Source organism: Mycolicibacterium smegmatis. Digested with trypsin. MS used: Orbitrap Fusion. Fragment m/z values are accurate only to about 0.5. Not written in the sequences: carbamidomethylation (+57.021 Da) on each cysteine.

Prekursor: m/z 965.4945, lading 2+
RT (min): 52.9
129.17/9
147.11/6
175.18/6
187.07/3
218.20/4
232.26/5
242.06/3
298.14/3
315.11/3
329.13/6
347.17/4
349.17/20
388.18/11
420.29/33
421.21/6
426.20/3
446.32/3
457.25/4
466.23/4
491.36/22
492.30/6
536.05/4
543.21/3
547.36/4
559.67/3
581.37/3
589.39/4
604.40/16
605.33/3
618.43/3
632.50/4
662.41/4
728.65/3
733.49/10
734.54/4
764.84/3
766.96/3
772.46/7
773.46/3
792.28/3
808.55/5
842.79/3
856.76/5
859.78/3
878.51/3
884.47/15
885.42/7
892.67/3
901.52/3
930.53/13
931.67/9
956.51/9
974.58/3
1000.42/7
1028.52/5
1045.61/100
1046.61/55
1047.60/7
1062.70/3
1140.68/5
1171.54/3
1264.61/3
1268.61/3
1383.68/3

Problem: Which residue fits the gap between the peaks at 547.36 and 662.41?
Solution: A residue mass of 115.03, that of aspartate (D), matches the observed gap of 115.05.

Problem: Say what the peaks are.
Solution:
129.17 y1-18
147.11 y1
218.20 y2
298.14 b3-17
315.11 b3
329.13 y3-18
347.17 y3
446.32 y4
547.36 y5
662.41 y6
772.46 y7-18
808.55 y13^2
930.53 b7
931.67 b7 isotope
956.51 prec-18^2
1140.68 b9
1268.61 b10
1383.68 b11

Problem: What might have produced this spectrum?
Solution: ANESWWRPLKDTVEAK (prob. 0.99)

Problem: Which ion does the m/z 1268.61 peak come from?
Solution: m/z 1268.61 = b10; the first 10 residues (ANESWWRPLK), charge 1+.

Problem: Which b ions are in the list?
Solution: b3, b7, b9, b10 and b11.

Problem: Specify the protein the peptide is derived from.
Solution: dTDP-glucose 4,6-dehydratase (rmlB, A0QSK6), residues 310 to 325.